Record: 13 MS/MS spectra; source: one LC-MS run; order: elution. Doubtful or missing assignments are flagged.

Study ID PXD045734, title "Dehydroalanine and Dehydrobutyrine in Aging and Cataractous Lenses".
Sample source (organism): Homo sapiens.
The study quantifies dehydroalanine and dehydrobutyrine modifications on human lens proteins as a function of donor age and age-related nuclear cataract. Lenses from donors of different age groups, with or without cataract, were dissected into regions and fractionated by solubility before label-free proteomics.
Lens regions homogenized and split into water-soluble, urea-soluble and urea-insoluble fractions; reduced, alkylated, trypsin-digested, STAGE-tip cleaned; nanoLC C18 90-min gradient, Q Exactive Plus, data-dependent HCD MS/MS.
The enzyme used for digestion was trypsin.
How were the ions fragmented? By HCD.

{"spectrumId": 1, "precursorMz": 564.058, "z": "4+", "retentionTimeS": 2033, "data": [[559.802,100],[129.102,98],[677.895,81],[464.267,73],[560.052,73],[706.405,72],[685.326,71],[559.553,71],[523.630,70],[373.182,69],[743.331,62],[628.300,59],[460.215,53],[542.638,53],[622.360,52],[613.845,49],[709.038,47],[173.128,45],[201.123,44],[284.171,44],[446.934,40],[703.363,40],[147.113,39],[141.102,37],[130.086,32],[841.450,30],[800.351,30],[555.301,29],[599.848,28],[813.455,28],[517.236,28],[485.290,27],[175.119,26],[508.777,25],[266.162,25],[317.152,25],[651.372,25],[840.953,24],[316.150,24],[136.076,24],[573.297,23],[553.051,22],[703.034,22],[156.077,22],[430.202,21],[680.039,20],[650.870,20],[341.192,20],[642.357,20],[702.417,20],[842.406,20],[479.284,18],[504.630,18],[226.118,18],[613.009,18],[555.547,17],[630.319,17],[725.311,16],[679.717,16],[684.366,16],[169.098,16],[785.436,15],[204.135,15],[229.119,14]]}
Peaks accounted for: 129.102 = y1-H2O | 130.086 = y1-NH3 | 147.113 = y1 | 266.162 = y2-H2O | 284.171 = y2 | 316.150 = int(DSL) | 373.182 = b3 | 460.215 = b4 | 508.777 = b9^2+ | 542.638 = b14^3+ | 559.553 = precursor-H2O^4+ | 559.802 = precursor-NH3^4+ | 560.052 = precursor-NH3^4+ M+1 | 573.297 = b5 | 613.845 = b11^2+ | 628.300 = y5 | 703.034 = b18^3+ | 703.363 = b18^3+ M+1 | 706.405 = b12^2+ | 743.331 = y6 | 813.455 = b14^2+ | 840.953 = y14^2+ | 841.450 = y14^2+ M+1 | 842.406 = y7
Call: RTDSLSSLRPIK(+57.02)VDSQEHK, fair

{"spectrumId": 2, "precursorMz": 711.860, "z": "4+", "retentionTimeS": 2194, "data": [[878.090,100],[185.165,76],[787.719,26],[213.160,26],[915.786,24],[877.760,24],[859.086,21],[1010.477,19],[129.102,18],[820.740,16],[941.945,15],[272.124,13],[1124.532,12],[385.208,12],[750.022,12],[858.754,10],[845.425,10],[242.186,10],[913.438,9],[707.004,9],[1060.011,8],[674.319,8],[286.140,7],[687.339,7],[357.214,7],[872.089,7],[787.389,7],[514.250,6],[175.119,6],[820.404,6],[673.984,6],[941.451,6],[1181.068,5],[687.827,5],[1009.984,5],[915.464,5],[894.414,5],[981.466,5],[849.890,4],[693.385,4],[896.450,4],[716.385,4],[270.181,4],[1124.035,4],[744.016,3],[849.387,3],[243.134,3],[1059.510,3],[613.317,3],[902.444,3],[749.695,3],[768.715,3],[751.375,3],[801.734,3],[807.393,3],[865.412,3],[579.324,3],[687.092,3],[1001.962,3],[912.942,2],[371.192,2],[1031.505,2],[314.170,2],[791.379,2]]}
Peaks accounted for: 175.119 = y1 | 185.165 = a2 | 213.160 = b2 | 242.186 = a3 | 243.134 = int(IE) | 270.181 = b3 | 272.124 = int(GDV) | 286.140 = int(LGD) | 357.214 = a4 | 385.208 = b4 | 579.324 = y5 | 673.984 = y16^3+ | 674.319 = y16^3+ M+1 | 687.092 = y23^4+ | 687.339 = y11^2+ | 707.004 = y17^3+ | 716.385 = y6 | 750.022 = y18^3+ | 787.719 = y19^3+ | 820.740 = y20^3+ | 845.425 = y7 | 859.086 = y21^3+ | 878.090 = y22^3+ | 913.438 = y14^2+ | 915.786 = y23^3+ | 941.945 = y15^2+ | 1001.962 = y16-NH3^2+ | 1010.477 = y16^2+ | 1060.011 = y17^2+ | 1124.532 = y18^2+ | 1181.068 = y19^2+
Call: VLGDVIEVHGK(+58.01)HEERQDEHGFISR, tentative

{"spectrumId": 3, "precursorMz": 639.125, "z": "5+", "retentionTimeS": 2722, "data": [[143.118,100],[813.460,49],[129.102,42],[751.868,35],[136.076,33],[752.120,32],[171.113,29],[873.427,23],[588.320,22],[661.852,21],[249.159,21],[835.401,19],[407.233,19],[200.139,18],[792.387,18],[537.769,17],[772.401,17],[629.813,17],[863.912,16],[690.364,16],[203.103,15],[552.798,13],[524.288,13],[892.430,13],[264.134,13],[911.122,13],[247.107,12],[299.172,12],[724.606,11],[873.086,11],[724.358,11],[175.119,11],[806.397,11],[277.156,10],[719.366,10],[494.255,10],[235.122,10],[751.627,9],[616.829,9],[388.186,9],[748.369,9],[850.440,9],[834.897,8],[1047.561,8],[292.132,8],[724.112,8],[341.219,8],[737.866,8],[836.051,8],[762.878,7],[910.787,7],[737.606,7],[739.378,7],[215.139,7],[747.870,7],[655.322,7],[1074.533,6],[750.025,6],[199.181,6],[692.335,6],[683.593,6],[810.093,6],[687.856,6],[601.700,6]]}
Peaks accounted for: 136.076 = imm(Y) | 143.118 = a2 | 171.113 = b2 | 175.119 = y1 | 249.159 = int(YL-CO) | 277.156 = int(YL) | 299.172 = b3 | 407.233 = y7^2+ | 524.288 = y9^2+ | 588.320 = y11^2+ | 661.852 = y12^2+ | 719.366 = y13^2+ | 762.878 = y14^2+ | 792.387 = y21^3+ | 806.397 = y15^2+ | 813.460 = y7 | 835.401 = y22^3+ | 863.912 = y16^2+ | 873.086 = y23^3+ | 873.427 = y23^3+ M+1 | 910.787 = y24^3+ | 911.122 = y24^3+ M+1 | 1047.561 = y9
Call: GLQYLLEK(+57.02)GDYKDSSDFGAPHPQVQSVR, speculative / GLQYLLEKGDYK(+57.02)DSSDFGAPHPQVQSVR, speculative / GLQYLLE(+57.02)KGDYKDSSDFGAPHPQVQSVR, speculative / GLQYLLEKGD(+57.02)YKDSSDFGAPHPQVQSVR, speculative
These differ only in where the modification sits.

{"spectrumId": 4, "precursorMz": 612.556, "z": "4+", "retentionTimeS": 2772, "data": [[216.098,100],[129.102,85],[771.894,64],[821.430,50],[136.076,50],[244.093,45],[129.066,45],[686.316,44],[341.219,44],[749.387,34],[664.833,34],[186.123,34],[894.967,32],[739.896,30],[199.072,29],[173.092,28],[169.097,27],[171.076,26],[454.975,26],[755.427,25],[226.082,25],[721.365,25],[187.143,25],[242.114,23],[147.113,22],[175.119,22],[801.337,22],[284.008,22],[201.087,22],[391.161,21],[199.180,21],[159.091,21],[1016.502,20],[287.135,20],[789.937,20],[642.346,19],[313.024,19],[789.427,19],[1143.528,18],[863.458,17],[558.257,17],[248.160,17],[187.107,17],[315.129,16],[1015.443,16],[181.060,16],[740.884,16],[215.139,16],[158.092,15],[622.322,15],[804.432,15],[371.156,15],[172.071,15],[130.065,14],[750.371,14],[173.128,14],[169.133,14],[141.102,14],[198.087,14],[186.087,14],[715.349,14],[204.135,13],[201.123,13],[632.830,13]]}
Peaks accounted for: 129.102 = y1-H2O | 136.076 = imm(Y) | 147.113 = y1 | 198.087 = b2-H2O | 199.072 = b2-NH3 | 216.098 = b2 | 244.093 = int(DGA) | 248.160 = y2 | 287.135 = b3 | 315.129 = int(NAE) | 391.161 = int(NEF) | 558.257 = y4 | 622.322 = y6-CH4SO | 632.830 = y11-CH4SO^2+ | 664.833 = y11^2+ | 686.316 = y6 | 721.365 = y12^2+ | 739.896 = y13-CH4SO^2+ | 771.894 = y13^2+ | 789.427 = y14-CH4SO^2+ | 801.337 = y7 | 821.430 = y14^2+ | 894.967 = y15^2+ | 1015.443 = y9 | 1016.502 = y17^2+ | 1143.528 = y10
Call: TNAENEFVTIK(+57.02)KDVDGAYM(+15.99)TK, fair / TNAENEFVTIKK(+57.02)DVDGAYM(+15.99)TK, speculative
These differ only in where the modification sits.
Taxon: Homo sapiens

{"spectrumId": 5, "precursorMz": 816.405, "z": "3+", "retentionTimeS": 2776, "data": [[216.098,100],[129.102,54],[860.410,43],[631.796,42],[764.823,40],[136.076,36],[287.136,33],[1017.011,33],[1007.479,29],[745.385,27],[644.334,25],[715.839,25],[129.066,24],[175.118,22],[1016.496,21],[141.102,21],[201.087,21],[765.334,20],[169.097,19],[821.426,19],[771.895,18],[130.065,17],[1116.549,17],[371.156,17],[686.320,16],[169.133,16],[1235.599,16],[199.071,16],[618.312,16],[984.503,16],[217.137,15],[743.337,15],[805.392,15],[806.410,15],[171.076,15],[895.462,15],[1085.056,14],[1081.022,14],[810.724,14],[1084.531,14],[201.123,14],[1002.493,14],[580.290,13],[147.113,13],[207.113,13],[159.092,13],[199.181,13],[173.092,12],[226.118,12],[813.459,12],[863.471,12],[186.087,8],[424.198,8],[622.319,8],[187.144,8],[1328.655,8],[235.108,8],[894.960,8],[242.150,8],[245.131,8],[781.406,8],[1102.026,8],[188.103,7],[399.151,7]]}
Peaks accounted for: 129.102 = y1-H2O | 136.076 = imm(Y) | 147.113 = y1 | 188.103 = a2 | 199.071 = b2-NH3 | 216.098 = b2 | 287.136 = b3 | 399.151 = b4-NH3 | 622.319 = y6-CH4SO | 686.320 = y6 | 771.895 = y13^2+ | 810.724 = precursor-NH3^3+ | 821.426 = y14^2+ | 894.960 = y15^2+ | 895.462 = y15^2+ M+1 | 984.503 = y17-CH4SO^2+ | 1016.496 = y17^2+ | 1081.022 = y18^2+ | 1116.549 = y19^2+ | 1328.655 = y11
Call: TNAENEFVTIK(+57.02)KDVDGAYM(+15.99)TK, speculative / TNAENEFVTIKK(+57.02)DVDGAYM(+15.99)TK, speculative / TNAENEFVTIKKD(+57.02)VDGAYM(+15.99)TK, speculative
These differ only in where the modification sits.

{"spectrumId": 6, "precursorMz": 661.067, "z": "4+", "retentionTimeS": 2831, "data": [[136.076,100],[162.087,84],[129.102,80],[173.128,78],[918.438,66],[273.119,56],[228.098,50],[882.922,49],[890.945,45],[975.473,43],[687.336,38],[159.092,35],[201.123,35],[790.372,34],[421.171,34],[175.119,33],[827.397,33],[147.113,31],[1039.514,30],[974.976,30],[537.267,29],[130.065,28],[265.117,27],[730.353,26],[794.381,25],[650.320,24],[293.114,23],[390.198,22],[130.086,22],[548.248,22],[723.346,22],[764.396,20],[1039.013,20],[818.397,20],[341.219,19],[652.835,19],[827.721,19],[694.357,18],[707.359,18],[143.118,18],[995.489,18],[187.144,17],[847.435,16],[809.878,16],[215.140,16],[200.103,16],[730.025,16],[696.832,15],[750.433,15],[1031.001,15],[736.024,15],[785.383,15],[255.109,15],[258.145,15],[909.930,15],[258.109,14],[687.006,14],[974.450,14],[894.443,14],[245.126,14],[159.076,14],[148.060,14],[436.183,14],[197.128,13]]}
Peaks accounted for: 129.102 = y1-H2O | 130.086 = y1-NH3 | 136.076 = imm(Y) | 147.113 = y1 | 159.092 = imm(W) | 245.126 = a2 | 255.109 = b2-H2O | 258.145 = y2-H2O | 273.119 = b2 | 390.198 = y3 | 421.171 = int(QYE) | 436.183 = b3 | 537.267 = y4 | 650.320 = y16^3+ | 723.346 = y5 | 736.024 = y18^3+ | 790.372 = y19^3+ | 794.381 = y6 | 809.878 = y13-NH3^2+ | 818.397 = y13^2+ | 882.922 = y14^2+ | 909.930 = y15-NH3^2+ | 918.438 = y15^2+ | 974.976 = y16^2+ | 975.473 = y16^2+ M+1 | 1039.013 = y17^2+ | 1039.514 = y17^2+ M+1
Call: (+57.02)-SQYEQLAEQNRKDAEAWFNEK, fair

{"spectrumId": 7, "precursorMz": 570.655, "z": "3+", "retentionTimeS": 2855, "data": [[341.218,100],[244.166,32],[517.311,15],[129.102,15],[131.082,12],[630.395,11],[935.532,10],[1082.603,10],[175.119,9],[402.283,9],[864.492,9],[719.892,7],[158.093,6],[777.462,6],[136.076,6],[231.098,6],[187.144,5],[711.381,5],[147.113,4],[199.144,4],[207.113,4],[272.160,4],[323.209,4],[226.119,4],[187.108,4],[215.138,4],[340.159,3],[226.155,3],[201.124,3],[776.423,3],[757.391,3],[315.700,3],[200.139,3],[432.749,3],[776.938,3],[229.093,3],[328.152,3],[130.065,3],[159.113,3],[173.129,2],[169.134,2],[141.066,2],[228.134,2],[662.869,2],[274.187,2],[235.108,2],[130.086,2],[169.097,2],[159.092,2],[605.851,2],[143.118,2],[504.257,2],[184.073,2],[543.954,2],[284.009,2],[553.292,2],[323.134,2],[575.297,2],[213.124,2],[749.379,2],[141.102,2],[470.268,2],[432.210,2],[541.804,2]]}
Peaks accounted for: 131.082 = a1 | 158.093 = y1-NH3 | 175.119 = y1 | 200.139 = int(LN-CO) | 207.113 = int(SF-CO) | 228.134 = int(LN) | 229.093 = int(NN) | 235.108 = int(SF) | 244.166 = a2 | 272.160 = b2 | 274.187 = y2 | 315.700 = y5^2+ | 402.283 = y3 | 432.749 = y7^2+ | 504.257 = int(NNKF) | 517.311 = y4 | 541.804 = y9^2+ | 605.851 = y10^2+ | 630.395 = y5 | 662.869 = y11^2+ | 711.381 = y12-NH3^2+ | 719.892 = y12^2+ | 757.391 = b6-H2O | 777.462 = y6 | 864.492 = y7 | 935.532 = y8 | 1082.603 = y9
Call: (+57.02)-TLNNKFASFIDKVR, fair

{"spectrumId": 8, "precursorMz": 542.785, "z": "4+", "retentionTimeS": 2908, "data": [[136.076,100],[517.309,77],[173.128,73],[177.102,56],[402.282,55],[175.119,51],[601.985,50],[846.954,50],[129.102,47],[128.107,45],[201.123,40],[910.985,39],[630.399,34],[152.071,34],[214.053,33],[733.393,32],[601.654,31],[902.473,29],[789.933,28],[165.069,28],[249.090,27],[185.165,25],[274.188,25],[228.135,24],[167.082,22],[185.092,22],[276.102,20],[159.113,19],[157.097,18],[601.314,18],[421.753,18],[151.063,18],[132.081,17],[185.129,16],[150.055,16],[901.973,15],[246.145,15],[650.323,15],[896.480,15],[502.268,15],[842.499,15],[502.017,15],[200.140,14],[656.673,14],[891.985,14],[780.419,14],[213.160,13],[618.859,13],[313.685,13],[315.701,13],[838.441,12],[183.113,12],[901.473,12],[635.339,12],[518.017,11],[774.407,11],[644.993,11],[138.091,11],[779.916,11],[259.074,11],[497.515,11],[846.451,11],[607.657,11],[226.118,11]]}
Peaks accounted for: 136.076 = imm(Y) | 175.119 = y1 | 274.188 = y2 | 315.701 = y5^2+ | 402.282 = y3 | 517.309 = y4 | 630.399 = y5
Call: ETMQNLNDRLASYLDKVR isolated at M+2, fair

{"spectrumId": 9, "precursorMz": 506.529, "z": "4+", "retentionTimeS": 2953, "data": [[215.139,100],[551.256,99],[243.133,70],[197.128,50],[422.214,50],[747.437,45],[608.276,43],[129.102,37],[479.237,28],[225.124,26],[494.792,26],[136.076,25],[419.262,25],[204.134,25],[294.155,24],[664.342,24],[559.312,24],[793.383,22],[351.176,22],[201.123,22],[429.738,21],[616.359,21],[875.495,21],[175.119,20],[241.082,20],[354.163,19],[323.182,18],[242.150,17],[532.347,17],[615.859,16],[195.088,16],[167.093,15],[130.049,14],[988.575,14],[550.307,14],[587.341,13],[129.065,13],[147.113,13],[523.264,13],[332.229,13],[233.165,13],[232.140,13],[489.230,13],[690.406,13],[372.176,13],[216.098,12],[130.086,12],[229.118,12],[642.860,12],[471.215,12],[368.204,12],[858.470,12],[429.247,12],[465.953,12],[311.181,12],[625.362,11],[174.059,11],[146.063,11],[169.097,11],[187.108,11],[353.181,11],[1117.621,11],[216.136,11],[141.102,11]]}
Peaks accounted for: 129.102 = y1-H2O | 130.086 = y1-NH3 | 147.113 = y1 | 167.093 = a2 | 195.088 = b2 | 294.155 = b3 | 332.229 = y2 | 354.163 = int(ELE-H2O) | 372.176 = int(ELE) | 419.262 = y3 | 422.214 = b4 | 429.247 = y7-H2O^2+ | 429.738 = y7-NH3^2+ | 494.792 = y8^2+ | 523.264 = a5 | 532.347 = y4 | 550.307 = y9-H2O^2+ | 551.256 = b5 | 559.312 = y9^2+ | 615.859 = y10^2+ | 616.359 = y10^2+ M+1 | 664.342 = b6 | 747.437 = y6 | 793.383 = b7 | 858.470 = y7-NH3 | 875.495 = y7 | 988.575 = y8 | 1117.621 = y9
Call: HGVQELEIELQSQLSK(+57.02)K, fair

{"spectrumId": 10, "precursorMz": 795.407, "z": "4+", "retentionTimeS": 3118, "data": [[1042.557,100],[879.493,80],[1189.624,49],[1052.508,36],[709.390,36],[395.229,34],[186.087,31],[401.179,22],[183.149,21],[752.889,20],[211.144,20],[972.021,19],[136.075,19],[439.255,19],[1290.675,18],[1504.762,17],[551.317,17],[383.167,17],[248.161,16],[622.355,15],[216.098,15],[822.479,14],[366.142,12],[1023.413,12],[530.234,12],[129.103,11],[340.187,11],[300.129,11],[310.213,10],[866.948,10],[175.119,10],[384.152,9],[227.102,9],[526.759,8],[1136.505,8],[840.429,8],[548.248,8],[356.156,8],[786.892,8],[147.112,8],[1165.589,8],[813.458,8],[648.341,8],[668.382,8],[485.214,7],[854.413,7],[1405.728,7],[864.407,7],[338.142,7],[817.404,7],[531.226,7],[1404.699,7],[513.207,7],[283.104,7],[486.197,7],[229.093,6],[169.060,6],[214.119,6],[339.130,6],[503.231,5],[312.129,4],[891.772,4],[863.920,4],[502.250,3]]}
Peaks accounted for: 136.075 = imm(Y) | 175.119 = y1 | 300.129 = int(QNG) | 310.213 = int(IVP) | 340.187 = int(PEI) | 439.255 = int(PIVE) | 526.759 = y9^2+ | 648.341 = y17^3+ | 668.382 = y5 | 752.889 = y13^2+ | 817.404 = y14^2+ | 840.429 = y7 | 866.948 = y15^2+ | 972.021 = y17^2+ | 1023.413 = b9 | 1052.508 = y9 | 1136.505 = b10 | 1165.589 = y10 | 1504.762 = y13
Call: YASIC(+57.02)Q(+0.98)QNGIVPIVEPEILPDGDHDLKR isolated at M+1, tentative / YASIC(+57.02)QQ(+0.98)NGIVPIVEPEILPDGDHDLKR isolated at M+1, tentative

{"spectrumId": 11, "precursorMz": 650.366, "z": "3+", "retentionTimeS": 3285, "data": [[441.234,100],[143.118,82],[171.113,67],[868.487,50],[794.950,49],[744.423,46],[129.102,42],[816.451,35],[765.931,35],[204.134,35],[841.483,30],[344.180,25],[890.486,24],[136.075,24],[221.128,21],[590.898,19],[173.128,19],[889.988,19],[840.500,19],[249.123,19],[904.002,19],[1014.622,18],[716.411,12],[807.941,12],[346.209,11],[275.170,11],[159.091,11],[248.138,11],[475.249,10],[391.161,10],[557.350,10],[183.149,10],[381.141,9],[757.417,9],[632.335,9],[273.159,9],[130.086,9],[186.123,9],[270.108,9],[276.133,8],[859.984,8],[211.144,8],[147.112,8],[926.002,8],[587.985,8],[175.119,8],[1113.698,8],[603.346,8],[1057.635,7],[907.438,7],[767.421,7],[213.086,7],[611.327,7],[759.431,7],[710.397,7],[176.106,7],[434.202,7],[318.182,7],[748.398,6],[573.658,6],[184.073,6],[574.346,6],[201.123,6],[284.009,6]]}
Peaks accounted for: no assignments
Call: no reliable match

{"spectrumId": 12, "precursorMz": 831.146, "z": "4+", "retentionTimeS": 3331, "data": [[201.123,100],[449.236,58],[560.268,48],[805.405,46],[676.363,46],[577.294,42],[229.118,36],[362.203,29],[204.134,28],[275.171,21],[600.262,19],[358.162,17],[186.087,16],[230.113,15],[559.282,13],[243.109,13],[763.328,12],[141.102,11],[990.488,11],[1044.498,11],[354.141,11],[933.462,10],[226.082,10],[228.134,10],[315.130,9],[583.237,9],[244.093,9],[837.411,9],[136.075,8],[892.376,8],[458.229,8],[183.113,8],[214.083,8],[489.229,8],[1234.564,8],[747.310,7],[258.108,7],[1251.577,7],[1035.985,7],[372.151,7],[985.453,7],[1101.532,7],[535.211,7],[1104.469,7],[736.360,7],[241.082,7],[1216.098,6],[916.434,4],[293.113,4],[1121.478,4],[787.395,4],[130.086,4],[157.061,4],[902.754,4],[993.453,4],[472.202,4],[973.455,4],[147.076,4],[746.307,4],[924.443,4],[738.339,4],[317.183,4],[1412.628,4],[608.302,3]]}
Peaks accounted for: no assignments
Call: no reliable match

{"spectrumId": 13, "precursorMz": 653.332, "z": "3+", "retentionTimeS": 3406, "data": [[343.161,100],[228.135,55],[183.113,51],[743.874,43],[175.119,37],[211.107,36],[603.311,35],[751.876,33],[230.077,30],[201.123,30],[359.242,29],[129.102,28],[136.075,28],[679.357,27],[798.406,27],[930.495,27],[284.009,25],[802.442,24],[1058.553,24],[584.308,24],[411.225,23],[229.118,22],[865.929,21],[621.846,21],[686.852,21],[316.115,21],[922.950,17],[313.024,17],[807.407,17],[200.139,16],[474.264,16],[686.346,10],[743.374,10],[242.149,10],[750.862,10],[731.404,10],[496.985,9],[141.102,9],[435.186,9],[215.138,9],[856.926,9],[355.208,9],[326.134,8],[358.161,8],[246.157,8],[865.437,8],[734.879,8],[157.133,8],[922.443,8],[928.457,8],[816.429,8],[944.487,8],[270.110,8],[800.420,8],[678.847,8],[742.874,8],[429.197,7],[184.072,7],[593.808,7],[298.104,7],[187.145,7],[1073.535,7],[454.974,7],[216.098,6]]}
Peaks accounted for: no assignments
Call: no peptide assigned